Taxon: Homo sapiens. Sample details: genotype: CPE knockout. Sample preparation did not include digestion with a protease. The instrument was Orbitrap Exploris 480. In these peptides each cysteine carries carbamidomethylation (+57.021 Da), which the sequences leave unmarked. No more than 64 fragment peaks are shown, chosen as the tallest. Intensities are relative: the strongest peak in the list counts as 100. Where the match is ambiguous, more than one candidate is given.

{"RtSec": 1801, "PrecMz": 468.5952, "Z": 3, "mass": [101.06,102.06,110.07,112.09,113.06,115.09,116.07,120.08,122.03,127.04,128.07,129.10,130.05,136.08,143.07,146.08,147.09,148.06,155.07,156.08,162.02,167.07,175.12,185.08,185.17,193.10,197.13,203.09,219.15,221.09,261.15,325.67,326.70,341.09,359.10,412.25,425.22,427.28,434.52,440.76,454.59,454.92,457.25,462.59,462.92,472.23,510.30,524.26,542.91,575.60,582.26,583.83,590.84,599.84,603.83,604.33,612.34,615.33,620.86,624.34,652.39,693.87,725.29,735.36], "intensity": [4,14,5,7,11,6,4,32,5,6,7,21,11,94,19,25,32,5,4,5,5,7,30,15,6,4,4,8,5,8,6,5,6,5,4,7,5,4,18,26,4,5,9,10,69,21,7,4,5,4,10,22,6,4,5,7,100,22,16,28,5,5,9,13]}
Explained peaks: 612.34 (y11-NH3++), 136.08 (Imm-Y), 462.92 (p-NH3+++), 120.08 (Imm-F), 175.12 (y1+), 440.76 (y8++), 583.83 (y10-NH3++), 615.33 (b11++), 472.23 (b9-NH3++), 620.86 (y11++), 735.36 (b7+), 462.59 (p-H2O+++), 221.09 (b2+), 510.30 (y9-NH3++), 412.25 (y7++), 112.09 (Imm-R-NH3), 326.70 (y5-NH3++), 652.39 (y5-NH3+), 524.26 (b4+), 193.10 (a2+), 427.28 (y3-NH3+)
Candidate: YGFRGPGPQLRR
Match confidence: 99%
Modified residues: none
Molecular formula: C63H98N22O15
Calculated mass: 1402.7582 Da
Precursor error: +4.0 ppm
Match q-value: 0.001
Protein match: Chromogranin-A (CHGA, P10645)
Observed mass: 1402.764 Da
Stretches of unproven order: F3-R4, P6-G7, P8-R11